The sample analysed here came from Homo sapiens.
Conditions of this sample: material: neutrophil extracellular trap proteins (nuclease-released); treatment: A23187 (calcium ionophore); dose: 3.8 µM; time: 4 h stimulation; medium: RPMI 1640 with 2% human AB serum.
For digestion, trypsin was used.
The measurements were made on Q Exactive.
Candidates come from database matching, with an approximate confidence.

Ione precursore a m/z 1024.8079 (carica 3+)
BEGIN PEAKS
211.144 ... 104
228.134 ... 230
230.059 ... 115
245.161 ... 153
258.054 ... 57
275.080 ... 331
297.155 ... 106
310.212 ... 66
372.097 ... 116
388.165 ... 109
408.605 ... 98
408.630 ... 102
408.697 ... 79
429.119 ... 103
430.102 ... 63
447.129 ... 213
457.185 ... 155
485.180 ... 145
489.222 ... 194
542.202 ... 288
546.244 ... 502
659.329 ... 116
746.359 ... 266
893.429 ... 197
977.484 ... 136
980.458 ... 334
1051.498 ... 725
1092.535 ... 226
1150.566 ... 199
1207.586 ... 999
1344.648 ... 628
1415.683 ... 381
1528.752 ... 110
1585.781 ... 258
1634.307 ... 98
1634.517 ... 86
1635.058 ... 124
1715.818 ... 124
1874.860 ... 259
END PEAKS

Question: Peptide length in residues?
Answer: 31 amino acid residues.

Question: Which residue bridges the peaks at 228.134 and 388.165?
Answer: With a residue mass of 160.031, cysteine (C) with carbamidomethylation matches the gap of 160.031.

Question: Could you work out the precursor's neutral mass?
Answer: Mass (neutral) 3071.402 Da, computed as (m/z − 1.00728) × 3.

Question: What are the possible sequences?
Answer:
1) GGIC(cam)NGDGGTPLVC(cam)EGLAHGVASFSLGPC(cam)GR | high, 99%

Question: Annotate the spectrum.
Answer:
1207.586: y12
1051.498: y10
1344.648: y13
546.244: y5
1415.683: y14
980.458: y9
275.080: int(C(cam)N)
542.202: b6-NH3
746.359: y7
1874.860: y18
1585.781: y16
228.134: b3
1092.535: y21++
447.129: int(C(cam)NGD)
1150.566: y11
893.429: y8
489.222: y4
485.180: b5-NH3
659.329: y6
388.165: b4
211.144: int(PL)
310.212: int(PLV)

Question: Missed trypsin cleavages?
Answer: Missed sites: 0.

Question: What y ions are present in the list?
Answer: y4, y5, y6, y7, y8, y9, y10, y11, y12, y13, y14, y16, y18 and y21.

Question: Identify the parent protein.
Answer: Azurocidin (AZU1, P20160), residues 194 to 224.